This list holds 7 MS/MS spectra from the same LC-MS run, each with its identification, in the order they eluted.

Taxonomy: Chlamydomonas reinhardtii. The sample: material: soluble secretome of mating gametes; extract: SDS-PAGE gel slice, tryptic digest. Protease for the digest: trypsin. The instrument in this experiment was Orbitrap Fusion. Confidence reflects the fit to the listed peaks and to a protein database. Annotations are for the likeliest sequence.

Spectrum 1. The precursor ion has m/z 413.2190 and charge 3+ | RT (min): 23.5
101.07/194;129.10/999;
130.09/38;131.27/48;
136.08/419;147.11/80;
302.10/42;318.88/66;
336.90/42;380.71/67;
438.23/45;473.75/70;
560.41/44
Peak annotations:
immonium Q: 101.07
y1-H2O: 129.10
y1-NH3: 130.09
immonium Y: 136.08
y1: 147.11
int ADD: 302.10
y6 2+: 380.71
y7 2+: 438.23
y8 2+: 473.75
Possible peptides: {"YKADDEQLKK": "90%"}
Modified residues: none
Calculated monoisotopic mass: 1236.6350 Da
Cleavages seen: 4 of 9

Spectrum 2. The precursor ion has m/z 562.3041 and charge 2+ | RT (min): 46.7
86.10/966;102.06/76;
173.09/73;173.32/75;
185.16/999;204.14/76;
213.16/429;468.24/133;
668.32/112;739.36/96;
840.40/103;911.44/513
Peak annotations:
immonium L/I: 86.10
immonium E: 102.06
int AT: 173.09
a2: 185.16
y2: 204.14
b2: 213.16
y4: 468.24
y6: 668.32
y7: 739.36
y8: 840.40
y9: 911.44
Possible peptides: {"VIATAAETYGK": "99%"}
Modified residues: none
Calculated monoisotopic mass: 1122.5921 Da
Cleavages seen: 6 of 10
Species: Chlamydomonas reinhardtii

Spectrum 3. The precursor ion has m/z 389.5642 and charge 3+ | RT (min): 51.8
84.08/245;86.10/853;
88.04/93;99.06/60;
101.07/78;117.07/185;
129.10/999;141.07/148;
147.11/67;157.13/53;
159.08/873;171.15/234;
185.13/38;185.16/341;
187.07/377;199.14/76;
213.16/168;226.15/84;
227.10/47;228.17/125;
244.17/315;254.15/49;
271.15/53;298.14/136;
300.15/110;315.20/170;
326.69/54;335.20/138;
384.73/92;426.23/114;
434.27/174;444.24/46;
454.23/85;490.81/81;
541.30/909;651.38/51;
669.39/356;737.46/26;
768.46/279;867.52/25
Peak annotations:
immonium K-NH3: 84.08
immonium L/I: 86.10
a1: 88.04
y1-H2O: 129.10
y1: 147.11
int AL-CO: 157.13
a2: 159.08
int VV-CO: 171.15
int AL: 185.13
int LV-CO: 185.16
b2: 187.07
int VV: 199.14
int LV: 213.16
y2-H2O: 226.15
int PE: 227.10
int VK: 228.17
y2: 244.17
y5 2+: 271.15
int PEA: 298.14
b3: 300.15
y3: 315.20
y6-NH3 2+: 326.69
y6 2+: 335.20
y7 2+: 384.73
y4-H2O: 426.23
y8 2+: 434.27
y4: 444.24
y9 2+: 490.81
y5: 541.30
y6-H2O: 651.38
y6: 669.39
y7: 768.46
y8: 867.52
Possible peptides: {"DALVVKPEAPK": "99%"}
Modified residues: none
Calculated monoisotopic mass: 1165.6707 Da
Cleavages seen: 9 of 10
Species: Chlamydomonas reinhardtii

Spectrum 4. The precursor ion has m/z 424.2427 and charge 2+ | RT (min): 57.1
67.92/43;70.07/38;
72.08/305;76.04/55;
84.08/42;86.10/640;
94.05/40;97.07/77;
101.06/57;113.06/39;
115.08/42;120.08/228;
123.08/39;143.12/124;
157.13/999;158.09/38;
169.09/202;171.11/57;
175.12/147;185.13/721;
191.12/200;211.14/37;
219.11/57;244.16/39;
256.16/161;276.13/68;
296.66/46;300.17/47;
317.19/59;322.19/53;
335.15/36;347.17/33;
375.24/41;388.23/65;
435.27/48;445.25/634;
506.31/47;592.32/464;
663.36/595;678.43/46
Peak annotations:
immonium L/I: 86.10
immonium F: 120.08
a2: 157.13
y1-NH3: 158.09
y1: 175.12
b2: 185.13
int AF-CO: 191.12
int AF: 219.11
b3: 256.16
int AFG: 276.13
y6 2+: 296.66
y3-NH3: 300.17
y3: 317.19
int AFGA: 347.17
y4: 388.23
y5: 445.25
y6: 592.32
y7: 663.36
Possible peptides: {"ALAFGAAAR": "99%"}
Modified residues: none
Calculated monoisotopic mass: 846.4712 Da
Cleavages seen: 6 of 8
Species: Chlamydomonas reinhardtii

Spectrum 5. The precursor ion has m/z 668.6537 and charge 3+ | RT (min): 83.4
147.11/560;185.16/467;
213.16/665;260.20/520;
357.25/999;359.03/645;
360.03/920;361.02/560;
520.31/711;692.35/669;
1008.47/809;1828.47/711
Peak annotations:
y1: 147.11
a2: 185.16
b2: 213.16
y2: 260.20
y3: 357.25
y4: 520.31
y6: 692.35
y10: 1008.47
Possible peptides: {"VIIAPEDEEGGDSGDYPLK": "90%"}
Modified residues: none
Calculated monoisotopic mass: 2002.9371 Da
Cleavages seen: 7 of 18
Species: Chlamydomonas reinhardtii

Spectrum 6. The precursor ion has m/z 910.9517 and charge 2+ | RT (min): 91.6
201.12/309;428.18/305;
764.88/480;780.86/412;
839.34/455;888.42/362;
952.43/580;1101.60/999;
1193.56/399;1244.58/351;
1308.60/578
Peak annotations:
b2: 201.12
y7: 839.34
y8: 952.43
y11: 1193.56
y12: 1308.60
Possible peptides: {"ISAQLDGALLTDEEM[Oxidation]AK": "90%"}
Modified residues: oxidation on M15
Calculated monoisotopic mass: 1819.8873 Da
Cleavages seen: 5 of 16
Species: Chlamydomonas reinhardtii

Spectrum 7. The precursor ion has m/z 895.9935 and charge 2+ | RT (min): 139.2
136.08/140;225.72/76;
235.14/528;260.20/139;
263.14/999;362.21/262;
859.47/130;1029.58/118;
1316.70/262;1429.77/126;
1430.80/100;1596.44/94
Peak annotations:
immonium Y: 136.08
a2: 235.14
y2: 260.20
b2: 263.14
b3: 362.21
y7: 859.47
y9: 1029.58
y12: 1316.70
y13: 1429.77
Possible peptides: {"VYVIGETGILEELDLK": "90%"}
Modified residues: none
Calculated monoisotopic mass: 1789.9713 Da
Cleavages seen: 6 of 15